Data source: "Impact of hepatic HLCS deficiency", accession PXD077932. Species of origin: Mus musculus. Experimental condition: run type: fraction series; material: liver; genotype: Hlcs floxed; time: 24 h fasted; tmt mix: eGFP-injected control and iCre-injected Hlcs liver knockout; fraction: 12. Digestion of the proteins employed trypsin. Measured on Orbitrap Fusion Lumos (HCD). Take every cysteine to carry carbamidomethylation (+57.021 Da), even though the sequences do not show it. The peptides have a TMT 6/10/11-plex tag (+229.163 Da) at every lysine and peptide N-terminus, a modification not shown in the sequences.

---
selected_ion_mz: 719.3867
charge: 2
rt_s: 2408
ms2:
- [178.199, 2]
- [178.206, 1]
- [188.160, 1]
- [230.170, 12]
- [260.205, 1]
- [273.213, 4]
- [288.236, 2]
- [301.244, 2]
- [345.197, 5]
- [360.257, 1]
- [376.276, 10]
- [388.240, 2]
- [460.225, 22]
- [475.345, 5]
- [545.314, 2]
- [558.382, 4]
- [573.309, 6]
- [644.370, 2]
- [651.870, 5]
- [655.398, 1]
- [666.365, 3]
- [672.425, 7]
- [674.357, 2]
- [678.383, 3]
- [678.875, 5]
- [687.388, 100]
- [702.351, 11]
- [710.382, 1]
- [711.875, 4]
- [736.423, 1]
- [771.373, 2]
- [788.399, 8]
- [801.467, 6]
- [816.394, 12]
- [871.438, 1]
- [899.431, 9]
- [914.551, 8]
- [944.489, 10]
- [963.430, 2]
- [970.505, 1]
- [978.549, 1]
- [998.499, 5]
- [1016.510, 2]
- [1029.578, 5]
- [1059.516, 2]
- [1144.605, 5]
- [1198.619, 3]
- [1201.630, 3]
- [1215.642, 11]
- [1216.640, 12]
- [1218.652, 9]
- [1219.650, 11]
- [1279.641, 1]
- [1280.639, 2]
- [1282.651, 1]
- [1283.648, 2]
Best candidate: DDIENM[Oxidation]VK
How sure: 0.99
Mass error: +0.1 ppm
Matched intensity: 68%
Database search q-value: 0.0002
Protein: Stress-70 protein, mitochondrial (Hspa9, P38647)
Position in protein: 556-563
Neutral mass: 1436.759 Da
Annotation: {"230.170": "cleaved tag", "345.197": "b1+", "376.276": "y1+", "460.225": "b2+", "475.345": "y2+", "545.314": "a3+", "558.382": "y3-CH4SO+", "573.309": "b3+", "672.425": "y4-CH4SO+", "674.357": "a4+", "687.388": "precursor-CH4SO++", "702.351": "b4+", "710.382": "precursor-H2O++", "736.423": "y4+", "788.399": "a5+", "801.467": "y5-CH4SO+", "816.394": "b5+", "899.431": "b6-CH4SO+", "914.551": "y6-CH4SO+", "963.430": "b6+", "978.549": "y6+", "998.499": "b7-CH4SO+", "1029.578": "y7-CH4SO+"}